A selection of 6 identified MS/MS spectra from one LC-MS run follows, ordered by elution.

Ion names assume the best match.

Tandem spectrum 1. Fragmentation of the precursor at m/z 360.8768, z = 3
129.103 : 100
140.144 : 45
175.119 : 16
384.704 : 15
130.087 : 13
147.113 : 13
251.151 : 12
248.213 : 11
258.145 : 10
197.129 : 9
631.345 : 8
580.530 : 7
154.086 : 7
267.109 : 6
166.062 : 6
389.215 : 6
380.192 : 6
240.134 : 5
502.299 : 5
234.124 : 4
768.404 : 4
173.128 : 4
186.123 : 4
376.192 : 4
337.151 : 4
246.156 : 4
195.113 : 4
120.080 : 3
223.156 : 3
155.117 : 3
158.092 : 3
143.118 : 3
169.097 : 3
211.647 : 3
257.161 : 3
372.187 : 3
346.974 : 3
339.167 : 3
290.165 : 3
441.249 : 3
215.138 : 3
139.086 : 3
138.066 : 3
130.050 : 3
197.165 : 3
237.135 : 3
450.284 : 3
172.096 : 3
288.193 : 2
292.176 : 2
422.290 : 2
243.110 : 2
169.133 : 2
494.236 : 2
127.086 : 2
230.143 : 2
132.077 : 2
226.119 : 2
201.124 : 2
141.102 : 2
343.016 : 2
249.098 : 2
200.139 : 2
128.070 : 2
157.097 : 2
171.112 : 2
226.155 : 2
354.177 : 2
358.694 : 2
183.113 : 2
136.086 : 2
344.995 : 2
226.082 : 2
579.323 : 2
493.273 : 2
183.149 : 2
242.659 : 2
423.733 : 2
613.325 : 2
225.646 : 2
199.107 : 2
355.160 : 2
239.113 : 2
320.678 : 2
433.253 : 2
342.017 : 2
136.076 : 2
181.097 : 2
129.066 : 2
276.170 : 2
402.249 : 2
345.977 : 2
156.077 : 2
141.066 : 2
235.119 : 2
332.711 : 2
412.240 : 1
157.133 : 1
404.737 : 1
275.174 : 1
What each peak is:
  147.113 y_1 +K
  275.174 y_2 +Q
  389.215 y_3 +N
  195.113 y_3++
  502.299 y_4 +L
  631.345 y_5 +E
  768.404 y_6 +H
  384.704 y_6++
  441.249 y_7++ +L
  200.139 b_2 +AK
  450.284 b_4 +LH
  225.646 b_4++
  579.323 b_5 +E
  290.165 b_5++
  129.103 y_1-H2O
  130.087 y_1-NH3
  257.161 y_2-H2O
  258.145 y_2-NH3
  372.187 y_3-NH3
  613.325 y_5-H2O
  376.192 y_6-NH3++
  183.113 b_2-NH3
  433.253 b_4-NH3
  422.290 a_4
  380.192 int(LHE)
  494.236 int(HELN)
Possible sequences: {"AKLHELNQK": 0.99}
PTMs: none; Elemental formula: C47H81N15O14; Protein match: Spectrin alpha chain, non-erythrocytic 1 (SPTAN1, Q13813); Organism: Homo sapiens

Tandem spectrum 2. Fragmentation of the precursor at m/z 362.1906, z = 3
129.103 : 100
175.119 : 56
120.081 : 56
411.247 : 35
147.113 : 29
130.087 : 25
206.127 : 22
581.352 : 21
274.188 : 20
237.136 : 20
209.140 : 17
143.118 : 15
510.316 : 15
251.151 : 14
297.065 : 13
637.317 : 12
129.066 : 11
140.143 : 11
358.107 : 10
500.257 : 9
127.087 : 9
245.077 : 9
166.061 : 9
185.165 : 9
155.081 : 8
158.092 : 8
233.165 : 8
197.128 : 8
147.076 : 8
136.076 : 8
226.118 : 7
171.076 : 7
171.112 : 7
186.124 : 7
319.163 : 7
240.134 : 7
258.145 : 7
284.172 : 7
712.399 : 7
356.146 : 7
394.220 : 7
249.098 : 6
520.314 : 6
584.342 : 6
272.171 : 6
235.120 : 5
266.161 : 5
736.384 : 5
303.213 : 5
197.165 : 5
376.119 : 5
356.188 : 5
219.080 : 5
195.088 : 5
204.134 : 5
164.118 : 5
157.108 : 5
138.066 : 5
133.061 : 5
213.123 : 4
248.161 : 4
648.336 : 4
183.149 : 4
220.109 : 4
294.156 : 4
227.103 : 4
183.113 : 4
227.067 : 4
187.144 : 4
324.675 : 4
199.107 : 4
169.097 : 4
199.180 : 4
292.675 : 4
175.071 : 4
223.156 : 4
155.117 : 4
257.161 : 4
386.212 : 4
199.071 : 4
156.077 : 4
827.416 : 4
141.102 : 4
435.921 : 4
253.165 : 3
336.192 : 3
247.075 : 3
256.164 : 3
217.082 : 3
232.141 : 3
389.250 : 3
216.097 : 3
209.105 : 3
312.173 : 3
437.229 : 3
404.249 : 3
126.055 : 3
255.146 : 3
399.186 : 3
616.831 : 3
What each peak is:
  175.119 y_1 +R
  274.188 y_2 +V
  411.247 y_3 +H
  206.127 y_3++
  510.316 y_4 +V
  581.352 y_5 +A
  712.399 y_6 +M
  827.416 y_7 +D
  258.145 b_2 +KE
  157.108 y_1-H2O
  158.092 y_1-NH3
  257.161 y_2-NH3
  394.220 y_3-NH3
  240.134 b_2-H2O
  356.146 b_3-NH3
  356.188 precursor-H2O+++
  358.107 int(EDM-H2O)
  376.119 int(EDM)
Possible sequences: {"KEDMAVHVR": 0.99}
PTMs: none; Elemental formula: C45H77N15O14S; Protein match: E3 ubiquitin-protein ligase HUWE1 (HUWE1, Q7Z6Z7); Organism: Homo sapiens

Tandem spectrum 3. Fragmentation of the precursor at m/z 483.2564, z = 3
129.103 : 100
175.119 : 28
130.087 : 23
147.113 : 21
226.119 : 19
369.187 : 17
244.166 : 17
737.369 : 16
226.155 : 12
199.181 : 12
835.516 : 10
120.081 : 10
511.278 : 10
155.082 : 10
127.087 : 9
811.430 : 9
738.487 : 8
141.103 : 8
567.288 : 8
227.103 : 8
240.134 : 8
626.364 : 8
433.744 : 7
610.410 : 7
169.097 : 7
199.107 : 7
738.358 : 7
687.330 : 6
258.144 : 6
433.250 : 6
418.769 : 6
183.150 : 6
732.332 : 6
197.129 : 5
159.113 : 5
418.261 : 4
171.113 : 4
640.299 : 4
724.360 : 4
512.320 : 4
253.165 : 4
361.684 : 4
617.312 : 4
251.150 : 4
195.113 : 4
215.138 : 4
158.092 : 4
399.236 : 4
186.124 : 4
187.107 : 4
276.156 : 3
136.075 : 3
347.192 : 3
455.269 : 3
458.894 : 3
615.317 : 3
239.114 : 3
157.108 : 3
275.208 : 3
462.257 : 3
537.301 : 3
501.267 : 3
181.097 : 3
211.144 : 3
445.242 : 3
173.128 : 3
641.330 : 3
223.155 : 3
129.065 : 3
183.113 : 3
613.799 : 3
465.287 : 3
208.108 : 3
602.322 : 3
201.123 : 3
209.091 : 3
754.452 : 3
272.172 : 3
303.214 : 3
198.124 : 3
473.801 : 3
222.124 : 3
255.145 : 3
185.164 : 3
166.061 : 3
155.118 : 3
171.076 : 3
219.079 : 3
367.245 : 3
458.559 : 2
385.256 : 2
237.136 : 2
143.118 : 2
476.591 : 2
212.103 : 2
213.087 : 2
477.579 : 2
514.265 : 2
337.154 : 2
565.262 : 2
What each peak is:
  147.113 y_1 +K
  276.156 y_2 +E
  347.192 y_3 +A
  565.262 y_5 +M[Oxidation]A
  399.236 b_3 +LRE
  512.320 b_4 +L
  626.364 b_5 +N
  754.452 b_6 +K
  129.103 y_1-H2O
  130.087 y_1-NH3
  258.144 y_2-H2O
  501.267 y_5-CH4SO
  253.165 b_2-NH3
  127.087 b_2-NH3++
  433.250 b_7-H2O++
  433.744 b_7-NH3++
  477.579 precursor-NH3+++
Possible sequences: {"LRELNKEM[Oxidation]AAEK": 0.99}
PTMs: oxidation on M8; Elemental formula: C60H106N18O21S; Protein match: Ribosome-binding protein 1 (RRBP1, Q9P2E9); Organism: Homo sapiens

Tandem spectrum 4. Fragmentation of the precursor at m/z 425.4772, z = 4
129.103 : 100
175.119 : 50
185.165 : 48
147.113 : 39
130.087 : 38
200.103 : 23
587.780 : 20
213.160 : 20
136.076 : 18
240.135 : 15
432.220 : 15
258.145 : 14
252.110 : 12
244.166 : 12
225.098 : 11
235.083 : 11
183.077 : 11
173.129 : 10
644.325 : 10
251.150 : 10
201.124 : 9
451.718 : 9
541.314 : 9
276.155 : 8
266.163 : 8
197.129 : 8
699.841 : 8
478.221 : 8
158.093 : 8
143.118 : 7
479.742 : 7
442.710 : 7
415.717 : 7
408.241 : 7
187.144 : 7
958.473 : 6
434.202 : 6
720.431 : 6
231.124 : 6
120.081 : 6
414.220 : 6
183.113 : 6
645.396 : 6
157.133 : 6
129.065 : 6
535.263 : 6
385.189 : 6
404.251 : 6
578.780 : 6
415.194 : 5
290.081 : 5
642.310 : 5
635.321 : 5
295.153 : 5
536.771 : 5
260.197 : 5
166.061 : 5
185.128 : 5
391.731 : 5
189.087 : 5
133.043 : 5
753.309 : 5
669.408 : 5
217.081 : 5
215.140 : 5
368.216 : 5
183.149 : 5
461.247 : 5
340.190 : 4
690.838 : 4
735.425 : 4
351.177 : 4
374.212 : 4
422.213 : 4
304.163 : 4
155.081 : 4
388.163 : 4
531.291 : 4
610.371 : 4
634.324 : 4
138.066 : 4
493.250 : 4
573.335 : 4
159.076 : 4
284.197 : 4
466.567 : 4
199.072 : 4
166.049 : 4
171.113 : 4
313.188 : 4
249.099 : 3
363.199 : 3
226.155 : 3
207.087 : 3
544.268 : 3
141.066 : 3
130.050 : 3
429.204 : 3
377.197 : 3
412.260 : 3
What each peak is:
  147.113 y_1 +K
  276.155 y_2 +E
  404.251 y_3 +K
  541.314 y_4 +H
  669.408 y_5 +K
  958.473 y_7 +C[Carbamidomethyl]E
  479.742 y_7++
  544.268 y_8++ +E
  587.780 y_9++ +S
  644.325 y_10++ +L
  213.160 b_2 +VI
  284.197 b_3 +A
  412.260 b_4 +Q
  129.103 y_1-H2O
  130.087 y_1-NH3
  258.145 y_2-H2O
  535.263 y_8-H2O++
  578.780 y_9-H2O++
  635.321 y_10-H2O++
  699.841 y_11-NH3++
  185.165 a_2
  313.188 int(IAQ)
  133.043 C(cam) immonium
Possible sequences: {"VIAQLSEC[Carbamidomethyl]EKHKEK": 0.99}
PTMs: carbamidomethylation on C8; Elemental formula: C72H123N21O24S; Protein match: DNA repair protein RAD50 (RAD50, Q92878); Organism: Homo sapiens

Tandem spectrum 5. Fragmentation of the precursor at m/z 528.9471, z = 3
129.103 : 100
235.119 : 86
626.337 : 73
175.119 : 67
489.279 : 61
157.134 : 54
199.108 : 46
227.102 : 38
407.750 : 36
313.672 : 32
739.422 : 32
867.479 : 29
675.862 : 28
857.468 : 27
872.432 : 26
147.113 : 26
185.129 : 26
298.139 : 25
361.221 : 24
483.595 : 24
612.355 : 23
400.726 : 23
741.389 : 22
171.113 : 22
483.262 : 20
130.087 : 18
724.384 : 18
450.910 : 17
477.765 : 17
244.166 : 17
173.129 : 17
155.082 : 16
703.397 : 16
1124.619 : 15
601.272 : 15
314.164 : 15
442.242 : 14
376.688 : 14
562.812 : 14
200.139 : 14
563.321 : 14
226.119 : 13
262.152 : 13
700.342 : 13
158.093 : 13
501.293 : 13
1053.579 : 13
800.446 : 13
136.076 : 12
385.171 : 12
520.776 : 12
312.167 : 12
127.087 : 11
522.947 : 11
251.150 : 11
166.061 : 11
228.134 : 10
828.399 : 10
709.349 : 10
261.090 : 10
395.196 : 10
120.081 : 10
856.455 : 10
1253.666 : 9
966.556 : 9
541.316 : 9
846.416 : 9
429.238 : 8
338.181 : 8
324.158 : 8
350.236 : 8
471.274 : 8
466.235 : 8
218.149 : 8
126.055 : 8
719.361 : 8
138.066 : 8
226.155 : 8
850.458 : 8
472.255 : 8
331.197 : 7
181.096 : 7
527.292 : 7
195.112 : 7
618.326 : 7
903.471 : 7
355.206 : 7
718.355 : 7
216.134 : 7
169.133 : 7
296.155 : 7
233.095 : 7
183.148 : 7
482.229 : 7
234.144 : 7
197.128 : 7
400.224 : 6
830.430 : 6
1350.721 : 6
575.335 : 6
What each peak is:
  175.119 y_1 +R
  262.152 y_2 +S
  361.221 y_3 +V
  489.279 y_4 +Q
  626.337 y_5 +H
  313.672 y_5++
  739.422 y_6 +I
  867.479 y_7 +Q
  966.556 y_8 +V
  1053.579 y_9 +S
  527.292 y_9++
  1124.619 y_10 +A
  562.812 y_10++
  1253.666 y_11 +E
  1350.721 y_12 +P
  675.862 y_12++
  450.910 y_12+++
  724.384 y_13++ +P
  483.262 y_13+++
  235.119 b_2 +HP
  718.355 b_7
  846.416 b_8 +Q
  158.093 y_1-NH3
  471.274 y_4-H2O
  472.255 y_4-NH3
  850.458 y_7-NH3
  618.326 y_11-H2O++
  314.164 b_3-H2O
  601.272 b_6-H2O
  700.342 b_7-H2O
  828.399 b_8-H2O
  522.947 precursor-H2O+++
  298.139 int(PEA)
  324.158 int(PPE)
  385.171 int(PEAS)
  395.196 int(PPEA)
  482.229 int(PPEAS)
  483.595 y_13+++ iso1
Possible sequences: {"HPPEASVQIHQVSR": 0.99}
PTMs: none; Elemental formula: C68H109N23O21; Protein match: Latent-transforming growth factor beta-binding protein 1 (LTBP1, Q14766); Organism: Homo sapiens

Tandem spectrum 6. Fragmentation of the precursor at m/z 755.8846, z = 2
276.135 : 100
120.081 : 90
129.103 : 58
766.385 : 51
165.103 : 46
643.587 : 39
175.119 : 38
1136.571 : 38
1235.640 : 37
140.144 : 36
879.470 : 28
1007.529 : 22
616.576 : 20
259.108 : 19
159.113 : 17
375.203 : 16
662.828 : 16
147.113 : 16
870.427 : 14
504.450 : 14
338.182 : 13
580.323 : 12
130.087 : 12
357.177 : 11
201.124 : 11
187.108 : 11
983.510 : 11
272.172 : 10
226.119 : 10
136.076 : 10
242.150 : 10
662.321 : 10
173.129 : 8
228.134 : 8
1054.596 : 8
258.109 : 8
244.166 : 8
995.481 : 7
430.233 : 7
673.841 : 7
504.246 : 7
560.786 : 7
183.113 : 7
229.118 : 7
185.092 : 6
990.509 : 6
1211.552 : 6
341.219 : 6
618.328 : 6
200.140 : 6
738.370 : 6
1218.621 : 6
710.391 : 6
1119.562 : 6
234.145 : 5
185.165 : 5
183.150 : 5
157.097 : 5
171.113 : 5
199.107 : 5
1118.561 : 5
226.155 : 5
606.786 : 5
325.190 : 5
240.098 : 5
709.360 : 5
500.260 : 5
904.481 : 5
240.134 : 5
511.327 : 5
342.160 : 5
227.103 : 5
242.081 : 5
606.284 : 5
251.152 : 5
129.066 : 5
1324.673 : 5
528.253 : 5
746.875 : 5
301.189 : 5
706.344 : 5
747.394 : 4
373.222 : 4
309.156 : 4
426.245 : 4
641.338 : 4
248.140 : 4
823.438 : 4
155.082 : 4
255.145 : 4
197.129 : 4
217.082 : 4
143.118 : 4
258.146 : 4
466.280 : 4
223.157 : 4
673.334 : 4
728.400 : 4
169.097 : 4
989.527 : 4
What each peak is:
  175.119 y_1 +R
  338.182 y_2 +Y
  466.280 y_3 +K
  580.323 y_4 +N
  709.360 y_5 +E
  766.385 y_6 +G
  879.470 y_7 +I
  1007.529 y_8 +Q
  1136.571 y_9 +E
  1235.640 y_10 +V
  618.328 y_10++
  276.135 b_2 +FQ
  375.203 b_3 +V
  504.246 b_4 +E
  989.527 y_8-H2O
  990.509 y_8-NH3
  1118.561 y_9-H2O
  1218.621 y_10-NH3
  673.841 y_11-NH3++
  259.108 b_2-NH3
  248.140 a_2
  746.875 precursor-H2O++
  143.118 int(IG-CO)
  171.113 int(IG)
  200.140 int(QV-CO)
  201.124 int(VE-CO)
  228.134 int(QV)
  229.118 int(VE)
  240.098 int(EQ-H2O)
  242.150 int(QI)
  258.109 int(EQ)
  357.177 int(QVE)
  120.081 F immonium
  136.076 Y immonium
  1119.562 y_9-H2O iso1
Possible sequences: {"FQVEQIGENKYR": 0.99}
PTMs: none; Elemental formula: C67H103N19O21; Protein match: Microtubule-actin cross-linking factor 1, isoforms 6/7 (MACF1, O94854); Organism: Homo sapiens
Probable second peptide in the scan: SVFGHIC[Carbamidomethyl]SHLTPR, charge 2, m/z 755.88; its peaks: b_2 187.108, y_2 272.172, y_3 373.222, b_6 641.338, y_6 710.391, y_7 870.427, y_8 983.510

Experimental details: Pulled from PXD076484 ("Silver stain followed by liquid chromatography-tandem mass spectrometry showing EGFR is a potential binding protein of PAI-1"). In terms of species, the sample is from Homo sapiens. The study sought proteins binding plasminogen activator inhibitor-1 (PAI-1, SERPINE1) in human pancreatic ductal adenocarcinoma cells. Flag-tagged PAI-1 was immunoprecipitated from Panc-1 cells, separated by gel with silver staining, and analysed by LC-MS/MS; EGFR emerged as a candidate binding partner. The sample: strain: Panc-1; material: pancreatic ductal adenocarcinoma cells; treatment: pull-down with bait Flag-PAI-1; extract: anti-Flag immunoprecipitate. The peptides result from digestion with trypsin. The spectra come from Q Exactive Plus, and fragmentation was by HCD.